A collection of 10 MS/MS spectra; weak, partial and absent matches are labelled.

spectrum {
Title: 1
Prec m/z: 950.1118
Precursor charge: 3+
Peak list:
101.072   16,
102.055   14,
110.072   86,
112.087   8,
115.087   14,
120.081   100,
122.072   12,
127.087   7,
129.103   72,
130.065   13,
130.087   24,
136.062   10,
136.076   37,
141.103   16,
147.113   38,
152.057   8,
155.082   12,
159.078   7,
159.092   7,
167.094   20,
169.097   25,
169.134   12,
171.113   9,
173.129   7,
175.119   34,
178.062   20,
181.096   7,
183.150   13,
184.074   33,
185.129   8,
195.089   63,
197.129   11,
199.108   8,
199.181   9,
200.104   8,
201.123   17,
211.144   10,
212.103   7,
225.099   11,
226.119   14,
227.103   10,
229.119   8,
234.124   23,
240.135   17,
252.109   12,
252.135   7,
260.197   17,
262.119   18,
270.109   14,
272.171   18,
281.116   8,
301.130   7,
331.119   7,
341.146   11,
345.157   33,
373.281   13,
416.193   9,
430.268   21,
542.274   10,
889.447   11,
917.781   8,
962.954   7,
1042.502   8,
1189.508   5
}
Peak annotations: none made
Proposed sequence: unknown
Measured neutral mass: 2847.314 Da

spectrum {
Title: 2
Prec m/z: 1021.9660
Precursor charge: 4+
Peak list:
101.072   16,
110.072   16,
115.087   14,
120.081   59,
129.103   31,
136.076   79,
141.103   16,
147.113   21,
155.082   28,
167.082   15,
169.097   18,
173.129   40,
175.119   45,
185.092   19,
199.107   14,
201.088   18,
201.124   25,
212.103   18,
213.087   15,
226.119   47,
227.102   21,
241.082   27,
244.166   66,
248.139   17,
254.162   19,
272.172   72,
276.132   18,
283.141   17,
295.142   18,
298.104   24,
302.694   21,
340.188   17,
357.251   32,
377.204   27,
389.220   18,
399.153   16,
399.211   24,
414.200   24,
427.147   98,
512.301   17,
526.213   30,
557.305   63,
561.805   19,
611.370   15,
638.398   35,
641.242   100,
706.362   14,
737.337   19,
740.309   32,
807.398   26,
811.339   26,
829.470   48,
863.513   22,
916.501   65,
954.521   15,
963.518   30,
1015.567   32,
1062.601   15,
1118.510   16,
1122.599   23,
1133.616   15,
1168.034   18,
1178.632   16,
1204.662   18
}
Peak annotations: y1 147.113 | y3 377.204 | y7 829.470 | y8 916.501 | y9 1015.567 | y10 1178.632 | b2 213.087 | y1-H2O 129.103 | a2 185.092 | int(PGQ) 283.141 | int(PEL) 340.188 | immonium Q 101.072 | immonium F 120.081 | immonium Y 136.076
Proposed sequence: DPRPPEET(+79.97)PGQSGEDDERAASFVGTAEYVSPELLTEK picked at isotope +1 0.55
Measured neutral mass: 4083.835 Da (M+1 peak)

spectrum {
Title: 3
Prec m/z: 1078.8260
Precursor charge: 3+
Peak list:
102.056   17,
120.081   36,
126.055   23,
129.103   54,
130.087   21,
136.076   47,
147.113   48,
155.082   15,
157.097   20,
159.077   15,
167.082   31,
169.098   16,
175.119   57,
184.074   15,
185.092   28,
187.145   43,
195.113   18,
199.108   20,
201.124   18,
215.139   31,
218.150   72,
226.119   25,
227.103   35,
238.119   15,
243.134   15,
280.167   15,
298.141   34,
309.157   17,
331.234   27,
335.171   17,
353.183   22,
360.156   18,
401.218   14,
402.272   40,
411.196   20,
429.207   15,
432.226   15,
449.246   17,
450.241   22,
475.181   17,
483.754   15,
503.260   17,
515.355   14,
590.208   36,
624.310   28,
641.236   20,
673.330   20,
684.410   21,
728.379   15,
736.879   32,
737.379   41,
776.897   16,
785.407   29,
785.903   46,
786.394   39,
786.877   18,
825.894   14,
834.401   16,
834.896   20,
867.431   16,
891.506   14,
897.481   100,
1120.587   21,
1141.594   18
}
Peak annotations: y1 147.113 | y2 218.150 | y3 331.234 | y4 402.272 | y5 515.355 | y10 1141.594 | b6 429.207 | y1-H2O 129.103 | y1-NH3 130.087 | y2-NH3 201.124 | b6-H2O 411.196 | b9-H2O 624.310 | b12-H3PO4 867.431 | a6 401.218 | int(PEA) 298.141 | immonium E 102.056 | immonium F 120.081 | immonium Y 136.076
Proposed sequence: GGASGVGGVAAT(+79.97)PEASSINGGGEESYNDFLAIAK picked at isotope +1 0.65; alternatively GGASGVGGVAATPEASS(+79.97)INGGGEESYNDFLAIAK picked at isotope +1 0.05; alternatively GGASGVGGVAATPEAS(+79.97)SINGGGEESYNDFLAIAK picked at isotope +1 0.05
The fragments leave the site open.
Measured neutral mass: 3233.456 Da (M+1 peak)

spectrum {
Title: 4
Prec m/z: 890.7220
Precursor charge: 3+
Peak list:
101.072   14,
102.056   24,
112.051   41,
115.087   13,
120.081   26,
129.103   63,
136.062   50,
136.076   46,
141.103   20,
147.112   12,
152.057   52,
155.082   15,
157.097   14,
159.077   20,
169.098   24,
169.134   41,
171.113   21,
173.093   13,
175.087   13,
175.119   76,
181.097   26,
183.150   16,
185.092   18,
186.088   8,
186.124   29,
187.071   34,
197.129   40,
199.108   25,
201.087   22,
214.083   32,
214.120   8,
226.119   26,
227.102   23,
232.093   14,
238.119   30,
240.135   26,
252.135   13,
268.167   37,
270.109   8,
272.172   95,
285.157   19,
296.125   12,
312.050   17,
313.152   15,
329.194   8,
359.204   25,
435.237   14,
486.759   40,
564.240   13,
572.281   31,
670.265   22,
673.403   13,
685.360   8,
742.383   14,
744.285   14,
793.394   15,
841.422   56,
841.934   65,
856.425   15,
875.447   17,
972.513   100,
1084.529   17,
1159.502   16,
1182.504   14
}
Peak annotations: y1 175.119 | y2 272.172 | y3 359.204 | y5²⁺ 252.135 | y6 670.265 | b3²⁺ 173.093 | b11 1159.502 | y6-H3PO4 572.281 | y7-H3PO4 685.360 | y8-H3PO4 742.383 | y9-H3PO4 856.425 | b2-H2O 240.135 | a1 102.056 | int(GSS-H2O) 214.083 | int(GSS) 232.093 | int(NGI) 285.157 | immonium F 120.081 | immonium Y 136.076
Proposed sequence: EKSSTGGSFYDPTAEASNGIS(+79.97)GSSPR picked at isotope +1 0.60; alternatively EKSSTGGSFYDPTAEASNGISGS(+79.97)SPR picked at isotope +1 0.15; alternatively EKSSTGGSFYDPTAEASNGISGSS(+79.97)PR picked at isotope +1 0.10
The fragments leave the site open.
Measured neutral mass: 2669.144 Da (M+1 peak)

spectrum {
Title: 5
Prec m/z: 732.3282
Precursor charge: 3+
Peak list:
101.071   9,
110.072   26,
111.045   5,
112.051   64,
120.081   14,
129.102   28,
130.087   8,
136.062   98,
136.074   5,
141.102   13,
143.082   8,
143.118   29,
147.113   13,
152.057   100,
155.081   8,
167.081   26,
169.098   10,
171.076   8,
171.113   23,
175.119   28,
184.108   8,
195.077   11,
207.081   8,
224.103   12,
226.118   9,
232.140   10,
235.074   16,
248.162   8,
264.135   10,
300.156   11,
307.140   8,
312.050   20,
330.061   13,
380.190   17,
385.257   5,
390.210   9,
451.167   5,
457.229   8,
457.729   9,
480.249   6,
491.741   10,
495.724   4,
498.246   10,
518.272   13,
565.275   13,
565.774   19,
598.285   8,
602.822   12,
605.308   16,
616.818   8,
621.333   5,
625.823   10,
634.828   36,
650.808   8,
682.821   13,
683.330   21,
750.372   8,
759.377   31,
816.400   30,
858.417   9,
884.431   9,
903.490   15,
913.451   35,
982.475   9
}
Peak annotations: y1 175.119 | y2 232.140 | y4 390.210 | y6 518.272 | y7 605.308 | y9 759.377 | y9²⁺ 380.190 | y10 816.400 | y11 913.451 | y11²⁺ 457.229 | y12-H3PO4 982.475 | y12-H3PO4²⁺ 491.741 | y13-H3PO4²⁺ 565.275 | b2-H2O 167.081 | int(PAG) 226.118 | immonium F 120.081 | y11²⁺+i 457.729
Proposed sequence: SPAGPSPRMSFS(+79.97)PGPGSGAASGR 0.65; alternatively S(+79.97)PAGPSPRMSFSPGPGSGAASGR 0.25
The fragments leave the site open.
Measured neutral mass: 2193.963 Da

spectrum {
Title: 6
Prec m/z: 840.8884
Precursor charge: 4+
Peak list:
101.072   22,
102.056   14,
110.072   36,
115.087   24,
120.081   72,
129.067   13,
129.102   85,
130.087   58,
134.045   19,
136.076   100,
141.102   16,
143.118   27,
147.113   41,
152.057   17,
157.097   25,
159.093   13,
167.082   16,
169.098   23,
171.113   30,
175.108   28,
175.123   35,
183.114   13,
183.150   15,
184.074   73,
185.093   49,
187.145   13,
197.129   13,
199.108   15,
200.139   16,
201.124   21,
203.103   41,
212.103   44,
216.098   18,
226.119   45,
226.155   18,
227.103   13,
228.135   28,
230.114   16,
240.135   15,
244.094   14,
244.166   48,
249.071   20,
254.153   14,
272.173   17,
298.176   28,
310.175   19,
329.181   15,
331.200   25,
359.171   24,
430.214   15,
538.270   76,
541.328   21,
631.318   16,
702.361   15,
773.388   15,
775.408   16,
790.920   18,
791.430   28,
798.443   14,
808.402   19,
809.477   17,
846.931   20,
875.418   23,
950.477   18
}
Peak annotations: none made
Proposed sequence: no reliable match
Measured neutral mass: 3359.524 Da

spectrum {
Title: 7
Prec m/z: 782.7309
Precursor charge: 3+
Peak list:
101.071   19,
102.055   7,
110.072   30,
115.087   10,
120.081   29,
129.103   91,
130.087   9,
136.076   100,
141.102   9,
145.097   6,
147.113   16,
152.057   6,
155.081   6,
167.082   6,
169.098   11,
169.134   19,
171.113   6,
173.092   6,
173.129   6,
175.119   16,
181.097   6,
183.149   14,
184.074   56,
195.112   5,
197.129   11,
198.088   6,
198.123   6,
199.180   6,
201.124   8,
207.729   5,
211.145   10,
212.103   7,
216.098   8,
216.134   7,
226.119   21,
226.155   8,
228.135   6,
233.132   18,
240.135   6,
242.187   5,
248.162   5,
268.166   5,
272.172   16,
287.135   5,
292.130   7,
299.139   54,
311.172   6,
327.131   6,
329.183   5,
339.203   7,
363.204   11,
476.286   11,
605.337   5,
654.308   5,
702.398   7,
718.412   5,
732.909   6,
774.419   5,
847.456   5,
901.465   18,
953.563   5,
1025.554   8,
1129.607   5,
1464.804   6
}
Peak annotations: y1 147.113 | y4 476.286 | y5 605.337 | y6 718.412 | y7 847.456 | b2 327.131 | y1-H2O 129.103 | y1-NH3 130.087 | y13-H3PO4 1464.804 | y13-H3PO4²⁺ 732.909 | a2 299.139 | int(QSL-H2O) 311.172 | int(QSL) 329.183 | immonium Q 101.071 | immonium E 102.055 | immonium Y 136.076
Proposed sequence: YYQSLKPLLS(+79.97)PQELENSKK picked at isotope +1 0.85
Mods: phosphorylation on S10; Measured neutral mass: 2345.171 Da (M+1 peak)

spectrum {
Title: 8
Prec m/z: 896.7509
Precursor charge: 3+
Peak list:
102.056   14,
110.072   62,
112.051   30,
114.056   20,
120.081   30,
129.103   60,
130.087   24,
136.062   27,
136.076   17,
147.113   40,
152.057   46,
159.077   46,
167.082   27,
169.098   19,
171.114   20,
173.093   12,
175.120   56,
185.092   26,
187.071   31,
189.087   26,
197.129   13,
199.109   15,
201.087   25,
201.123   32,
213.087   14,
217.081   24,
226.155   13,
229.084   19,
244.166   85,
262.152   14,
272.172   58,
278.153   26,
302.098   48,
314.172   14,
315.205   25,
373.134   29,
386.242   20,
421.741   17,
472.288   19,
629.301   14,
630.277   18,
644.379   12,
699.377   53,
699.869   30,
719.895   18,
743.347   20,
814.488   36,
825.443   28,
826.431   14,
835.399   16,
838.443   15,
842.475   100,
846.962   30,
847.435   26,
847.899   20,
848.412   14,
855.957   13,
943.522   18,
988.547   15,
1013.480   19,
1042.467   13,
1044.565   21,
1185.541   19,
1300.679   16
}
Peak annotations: y1 175.120 | y4 472.288 | y6 644.379 | y8 842.475 | y8²⁺ 421.741 | y9 943.522 | y10 1044.565 | b2 217.081 | y6-NH3²⁺ 314.172 | y8-NH3 825.443 | a2 189.087 | immonium E 102.056
Proposed sequence: SESTSEKTES(+79.97)PSAELTTPTATPSLR picked at isotope +1 0.30; alternatively SES(+79.97)TSEKTESPSAELTTPTATPSLR picked at isotope +1 0.15; alternatively SESTS(+79.97)EKTESPSAELTTPTATPSLR picked at isotope +1 0.15; alternatively SEST(+79.97)SEKTESPSAELTTPTATPSLR picked at isotope +1 0.10
The fragments leave the site open.
Measured neutral mass: 2687.231 Da (M+1 peak)

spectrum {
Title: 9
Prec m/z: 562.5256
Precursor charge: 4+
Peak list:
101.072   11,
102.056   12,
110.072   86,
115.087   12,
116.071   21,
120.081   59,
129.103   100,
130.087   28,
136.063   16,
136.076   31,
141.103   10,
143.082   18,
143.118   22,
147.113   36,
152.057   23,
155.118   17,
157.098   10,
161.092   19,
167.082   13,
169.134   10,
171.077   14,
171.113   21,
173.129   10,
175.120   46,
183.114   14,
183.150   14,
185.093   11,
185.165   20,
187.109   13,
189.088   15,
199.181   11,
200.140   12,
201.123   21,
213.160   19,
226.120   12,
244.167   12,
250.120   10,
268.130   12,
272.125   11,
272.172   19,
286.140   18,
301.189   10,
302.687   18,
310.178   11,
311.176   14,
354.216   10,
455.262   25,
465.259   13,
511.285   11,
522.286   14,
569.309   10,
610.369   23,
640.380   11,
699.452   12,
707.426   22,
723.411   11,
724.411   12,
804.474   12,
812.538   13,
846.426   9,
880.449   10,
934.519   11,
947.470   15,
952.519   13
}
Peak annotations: y1 175.120 | y2 272.172 | y5 610.369 | y6 707.426 | y6²⁺ 354.216 | y7 804.474 | immonium Q 101.072 | immonium H 110.072
Proposed sequence: S(+79.97)SHMSSHILPSTPPPPQLPR picked at isotope +1 0.20; alternatively SSHMS(+79.97)SHILPSTPPPPQLPR picked at isotope +1 0.15; alternatively SSHMSS(+79.97)HILPSTPPPPQLPR picked at isotope +1 0.10; alternatively TSLTGPDRDRYIDSSQNPPK 0.10
Measured neutral mass: 2246.073 Da (M+1 peak)

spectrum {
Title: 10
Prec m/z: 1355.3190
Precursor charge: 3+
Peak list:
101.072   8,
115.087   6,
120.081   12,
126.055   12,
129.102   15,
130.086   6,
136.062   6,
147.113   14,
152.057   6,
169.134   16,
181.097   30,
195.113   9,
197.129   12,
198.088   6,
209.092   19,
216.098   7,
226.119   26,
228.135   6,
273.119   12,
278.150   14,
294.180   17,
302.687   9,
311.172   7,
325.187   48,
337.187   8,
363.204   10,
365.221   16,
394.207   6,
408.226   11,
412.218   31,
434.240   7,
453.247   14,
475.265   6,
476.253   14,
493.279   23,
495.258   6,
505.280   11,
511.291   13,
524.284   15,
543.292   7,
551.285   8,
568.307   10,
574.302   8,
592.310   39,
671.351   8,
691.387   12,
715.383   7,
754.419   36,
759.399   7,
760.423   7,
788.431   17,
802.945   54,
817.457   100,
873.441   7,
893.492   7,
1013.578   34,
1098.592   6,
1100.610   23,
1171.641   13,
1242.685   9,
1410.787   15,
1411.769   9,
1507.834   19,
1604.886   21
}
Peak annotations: y1 147.113 | y2 294.180 | y3 365.221 | y4 493.279 | y7 817.457 | y9 1013.578 | y10 1100.610 | y11 1171.641 | y12 1242.685 | y14 1410.787 | y15 1507.834 | y15²⁺ 754.419 | y16 1604.886 | y16²⁺ 802.945 | y1-H2O 129.102 | y1-NH3 130.086 | y4-H2O 475.265 | y4-NH3 476.253 | y18-NH3²⁺ 893.492 | y22-H3PO4²⁺ 1098.592 | int(VP-CO) 169.134 | int(PP) 195.113 | int(VP) 197.129 | int(QS-H2O) 198.088 | int(QS) 216.098 | int(PQ) 226.119 | int(LN) 228.135 | int(SGQ) 273.119 | int(NVP) 311.172 | int(PVQ) 325.187 | int(PPAA) 337.187 | int(PPPA) 363.204 | int(PPAAA) 408.226 | int(PSLN) 412.218 | int(PPPAA) 434.240 | int(PQVQ) 453.247 | int(PPAAAS) 495.258 | int(PPPAAA) 505.280 | int(PSLNV) 511.291 | int(PQVQA) 524.284 | int(PQVQAF) 671.351 | immonium Q 101.072 | immonium F 120.081
Proposed sequence: SMSGQSFDDVFGPSLNVPVQS(+79.97)PTPPPAAASPVPQVQAFK picked at isotope +2 0.60; alternatively SMSGQS(+79.97)FDDVFGPSLNVPVQSPTPPPAAASPVPQVQAFK picked at isotope +2 0.10; alternatively SMS(+79.97)GQSFDDVFGPSLNVPVQSPTPPPAAASPVPQVQAFK picked at isotope +2 0.05
The fragments leave the site open.
Measured neutral mass: 4062.935 Da (M+2 peak)

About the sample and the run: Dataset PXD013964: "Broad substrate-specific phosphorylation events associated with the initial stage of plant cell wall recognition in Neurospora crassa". Sample organism: Neurospora crassa. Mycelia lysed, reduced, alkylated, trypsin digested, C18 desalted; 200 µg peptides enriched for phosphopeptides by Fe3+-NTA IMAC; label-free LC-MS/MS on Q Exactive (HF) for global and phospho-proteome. Protease: trypsin.